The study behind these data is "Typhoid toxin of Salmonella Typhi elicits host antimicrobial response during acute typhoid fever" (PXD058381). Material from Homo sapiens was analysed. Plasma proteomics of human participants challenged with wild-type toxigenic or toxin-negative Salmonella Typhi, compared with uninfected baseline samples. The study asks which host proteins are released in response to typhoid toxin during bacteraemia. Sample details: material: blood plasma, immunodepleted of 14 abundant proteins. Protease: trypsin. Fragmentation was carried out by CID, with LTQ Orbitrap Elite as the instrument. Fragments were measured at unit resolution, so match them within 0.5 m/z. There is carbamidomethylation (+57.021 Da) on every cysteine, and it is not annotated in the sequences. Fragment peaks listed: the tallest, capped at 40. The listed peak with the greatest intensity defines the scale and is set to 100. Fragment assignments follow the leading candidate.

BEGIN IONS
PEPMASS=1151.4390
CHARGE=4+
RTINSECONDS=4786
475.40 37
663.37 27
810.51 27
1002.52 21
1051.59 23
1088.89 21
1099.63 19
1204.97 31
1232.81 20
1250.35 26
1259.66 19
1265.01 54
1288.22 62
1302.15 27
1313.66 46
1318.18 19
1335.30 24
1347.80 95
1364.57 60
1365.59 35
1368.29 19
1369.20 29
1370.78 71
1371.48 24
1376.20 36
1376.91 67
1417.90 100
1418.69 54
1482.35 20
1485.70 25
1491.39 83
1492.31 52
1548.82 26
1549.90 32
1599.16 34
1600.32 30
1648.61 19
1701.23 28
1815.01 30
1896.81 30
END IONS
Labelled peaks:
ion	m/z
y_4	475.40
y_6 +TS	663.37
y_7 +F	810.51
b_23++	1368.29
b_25++ +VF	1491.39
b_35+++	1376.91
Assignment: QSGSECICMSPEEDCSHHSEDLCVFDTDSN(deam)DYFTSPACK
Certainty: 0.40
Other possibilities: Q(deam)SGSECICMSPEEDCSHHSEDLCVFDTDSNDYFTSPACK (0.25); QSGSECICMSPEEDCSHHSEDLCVFDTDSNDYFTSPACK selected as M+1 (0.15)